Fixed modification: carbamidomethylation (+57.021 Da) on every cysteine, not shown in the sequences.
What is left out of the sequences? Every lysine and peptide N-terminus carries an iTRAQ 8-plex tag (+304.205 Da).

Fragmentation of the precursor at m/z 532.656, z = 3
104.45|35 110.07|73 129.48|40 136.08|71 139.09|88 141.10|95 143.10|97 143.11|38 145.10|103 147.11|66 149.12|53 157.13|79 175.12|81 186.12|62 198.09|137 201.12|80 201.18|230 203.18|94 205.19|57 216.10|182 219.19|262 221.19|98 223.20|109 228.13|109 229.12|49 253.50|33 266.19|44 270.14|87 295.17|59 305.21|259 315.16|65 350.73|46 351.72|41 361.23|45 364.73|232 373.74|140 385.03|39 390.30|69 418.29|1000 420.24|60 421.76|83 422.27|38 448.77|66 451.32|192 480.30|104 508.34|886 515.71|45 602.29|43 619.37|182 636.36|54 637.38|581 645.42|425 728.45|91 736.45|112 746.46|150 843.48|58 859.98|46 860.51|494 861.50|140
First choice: ILNTNVEGK
Chance of being right: 99%
PTMs: only the fixed ones
Chemical formula: C56[13C]14H122N18[15N]2O21
Monoisotopic mass: 1594.9504 Da
Explained intensity: 61%
Bonds covered: 7 of 8
Neutral mass: 1594.946 Da
Order not fixed by the main ion series: L2-N3
Peak annotations: 418.29 is b(1) | 508.34 is y(2) | 637.38 is y(3) | 860.51 is b(5) | 645.42 is b(3) | 305.21 is cleaved tag | 451.32 is y(1) | 619.37 is y(3)-H2O | 216.10 is int NT | 746.46 is b(4) | 198.09 is int NT-H2O | 736.45 is y(4) | 228.13 is int LN | 728.45 is b(4)-H2O | 201.12 is int VE-CO | 390.30 is a(1) | 315.16 is int TNV | 843.48 is b(5)-NH3 | 229.12 is int VE

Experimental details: Sample species: Phaeodactylum tricornutum. Sample details: material: cells; fraction: fraction 2. The instrument was LTQ Orbitrap Velos.